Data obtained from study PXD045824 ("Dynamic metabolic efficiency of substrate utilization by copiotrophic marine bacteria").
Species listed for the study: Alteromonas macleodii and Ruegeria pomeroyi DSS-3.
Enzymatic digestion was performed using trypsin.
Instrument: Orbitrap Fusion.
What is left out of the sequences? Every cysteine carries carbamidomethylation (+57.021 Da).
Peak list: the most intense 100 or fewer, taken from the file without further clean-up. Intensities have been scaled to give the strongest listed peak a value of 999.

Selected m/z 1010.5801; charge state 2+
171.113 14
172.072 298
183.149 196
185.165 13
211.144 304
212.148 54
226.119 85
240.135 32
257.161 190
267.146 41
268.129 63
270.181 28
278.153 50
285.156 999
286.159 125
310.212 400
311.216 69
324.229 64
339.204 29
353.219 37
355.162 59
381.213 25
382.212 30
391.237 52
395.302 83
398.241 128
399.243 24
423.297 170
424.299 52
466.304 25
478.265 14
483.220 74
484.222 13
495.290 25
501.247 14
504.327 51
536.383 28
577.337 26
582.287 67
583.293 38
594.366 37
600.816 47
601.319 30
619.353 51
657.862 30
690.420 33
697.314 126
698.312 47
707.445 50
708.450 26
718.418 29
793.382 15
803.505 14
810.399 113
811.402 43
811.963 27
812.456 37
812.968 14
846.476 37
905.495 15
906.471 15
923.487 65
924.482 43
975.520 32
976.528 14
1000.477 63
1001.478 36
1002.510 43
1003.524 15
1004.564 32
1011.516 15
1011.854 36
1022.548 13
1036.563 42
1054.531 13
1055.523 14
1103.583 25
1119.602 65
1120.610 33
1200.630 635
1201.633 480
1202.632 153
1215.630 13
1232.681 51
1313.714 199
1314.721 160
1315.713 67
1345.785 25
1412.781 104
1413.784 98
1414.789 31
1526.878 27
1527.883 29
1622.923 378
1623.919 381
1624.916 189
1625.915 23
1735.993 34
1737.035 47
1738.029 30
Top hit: NGILPIVLPQEQVDILMK (confidence 65%); alternatively NGILPIVLPQEQVDLLMK (confidence 35%)
These differ only by I and L, which have the same mass.
Precursor neutral mass: 2019.146 Da
Peaks accounted for, assuming the first:
ion	m/z
y2+	278.153
y3+	391.237
y4+	504.327
y5+	619.353
y6+	718.418
y7+	846.476
y8+	975.520
y9+	1103.583
y10+	1200.630
y10++	600.816
y11+	1313.714
y12+	1412.781
y14+	1622.923
y14++	811.963
y15+	1735.993
b2+	172.072
b3+	285.156
b4+	398.241
b5+	495.290
b7+	707.445
b3-H2O+	267.146
b3-NH3+	268.129
b4-NH3+	381.213
b5-NH3+	478.265
b7-NH3+	690.420
b8-NH3+	803.505
a3+	257.161
int GI	171.113
int LP-CO	183.149
int LP	211.144
int PQ	226.119
int PIV	310.212
int ILP	324.229
int LPQ	339.204
int PQE	355.162
int LPIV	423.297
int PQEQ	483.220
int PQEQV	582.287
int PQEQVD	697.314
int LP M+1	212.148
b3+ M+1	286.159
int PIV M+1	311.216
b4+ M+1	399.243
int LPIV M+1	424.299
int PQEQ M+1	484.222
int PQEQV M+1	583.293
y10++ M+1	601.319
int PQEQVD M+1	698.312
b7+ M+1	708.450
y8+ M+1	976.528
y10+ M+1	1201.633
y10+ M+2	1202.632
y11+ M+1	1314.721
y12+ M+1	1413.784
y12+ M+2	1414.789
y14+ M+1	1623.919
y14+ M+2	1624.916
y14+ M+3	1625.915